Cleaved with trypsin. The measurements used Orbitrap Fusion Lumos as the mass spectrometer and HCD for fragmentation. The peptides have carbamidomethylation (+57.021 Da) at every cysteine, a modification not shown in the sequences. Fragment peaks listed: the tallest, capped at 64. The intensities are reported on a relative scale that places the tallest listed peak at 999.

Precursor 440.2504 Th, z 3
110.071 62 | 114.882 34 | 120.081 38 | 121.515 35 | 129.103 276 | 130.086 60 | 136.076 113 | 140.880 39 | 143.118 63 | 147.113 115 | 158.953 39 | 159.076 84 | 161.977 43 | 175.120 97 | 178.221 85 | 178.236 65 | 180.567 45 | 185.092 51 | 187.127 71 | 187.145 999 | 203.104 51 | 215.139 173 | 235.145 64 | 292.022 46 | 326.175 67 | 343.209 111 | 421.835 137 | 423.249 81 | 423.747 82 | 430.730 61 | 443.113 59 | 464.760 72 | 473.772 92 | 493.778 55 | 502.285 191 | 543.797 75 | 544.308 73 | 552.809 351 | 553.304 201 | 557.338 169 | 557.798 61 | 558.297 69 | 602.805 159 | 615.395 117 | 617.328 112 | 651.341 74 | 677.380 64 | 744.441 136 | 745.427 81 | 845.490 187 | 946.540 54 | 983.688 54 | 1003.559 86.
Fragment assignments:
mz,ion
147.113,y1 +K
615.395,y5
744.441,y6 +E
845.490,y7 +T
423.249,y7 2+
946.540,y8 +T
473.772,y8 2+
1003.559,y9 +G
502.285,y9 2+
552.809,y10 2+ +T
215.139,b2 +TL
129.103,y1-H2O
130.086,y1-NH3
464.760,y8-H2O 2+
493.778,y9-NH3 2+
543.797,y10-H2O 2+
187.145,a2
159.076,int(TG)
185.092,int(TT-H2O)
203.104,int(TT)
423.747,y7 2+ isotope
Sequence: TLTGTTEVRVNK
Confidence in the match: 99%
Elemental formula: C55H99N17O20; Monoisotopic mass: 1317.7252 Da; Mass error: +3.1 ppm; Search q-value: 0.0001; Neutral mass: 1317.729 Da